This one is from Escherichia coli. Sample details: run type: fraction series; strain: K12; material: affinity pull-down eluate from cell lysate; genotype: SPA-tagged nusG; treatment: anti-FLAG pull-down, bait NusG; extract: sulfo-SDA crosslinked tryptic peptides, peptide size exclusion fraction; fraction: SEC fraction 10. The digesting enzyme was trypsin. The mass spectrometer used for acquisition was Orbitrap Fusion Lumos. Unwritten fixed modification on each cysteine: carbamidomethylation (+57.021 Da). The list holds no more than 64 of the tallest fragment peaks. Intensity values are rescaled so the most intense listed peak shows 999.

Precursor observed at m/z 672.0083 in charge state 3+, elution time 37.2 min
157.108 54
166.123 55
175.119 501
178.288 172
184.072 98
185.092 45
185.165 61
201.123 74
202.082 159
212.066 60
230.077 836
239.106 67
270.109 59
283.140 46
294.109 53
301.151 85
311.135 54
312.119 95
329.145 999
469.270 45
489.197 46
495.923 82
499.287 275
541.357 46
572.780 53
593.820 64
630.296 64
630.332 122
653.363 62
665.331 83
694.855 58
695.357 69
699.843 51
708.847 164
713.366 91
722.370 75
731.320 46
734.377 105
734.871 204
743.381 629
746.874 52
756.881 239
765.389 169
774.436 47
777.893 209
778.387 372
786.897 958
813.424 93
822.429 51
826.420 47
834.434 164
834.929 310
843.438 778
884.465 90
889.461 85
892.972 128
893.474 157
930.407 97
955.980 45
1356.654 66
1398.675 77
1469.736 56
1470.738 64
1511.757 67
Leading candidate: NDVISPEFDENGRPLRR
ID confidence: near certain, 99%
Chemical formula: C85H136N28O29; Precursor error: +0.1 ppm; Matched intensity: 74%; Backbone bonds with an ion: 9 of 16; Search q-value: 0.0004; From protein: tRNA (guanine-N(7)-)-methyltransferase (trmB, P0A8I6); Protein positions: 3-19; Taxon: Escherichia coli; Measured neutral mass: 2013.003 Da
What each peak is: 157.108 is y1-H2O, 175.119 is y1, 185.092 is internal SP, 201.123 is internal IS, 202.082 is a2, 212.066 is b2-H2O, 230.077 is b2, 301.151 is a3, 311.135 is b3-H2O, 312.119 is b3-NH3, 329.145 is b3, 489.197 is internal PEFD, 499.287 is y8++, 541.357 is y4, 630.332 is y10++, 694.855 is y11++, 695.357 is y11++ isotope, 734.377 is y12-H2O++, 734.871 is y12-NH3++, 743.381 is y12++, 777.893 is y13-H2O++, 778.387 is y13-NH3++, 786.897 is y13++, 834.434 is y14-H2O++, 834.929 is y14-NH3++, 843.438 is y14++, 884.465 is y15-NH3++, 892.972 is y15++, 893.474 is y15++ isotope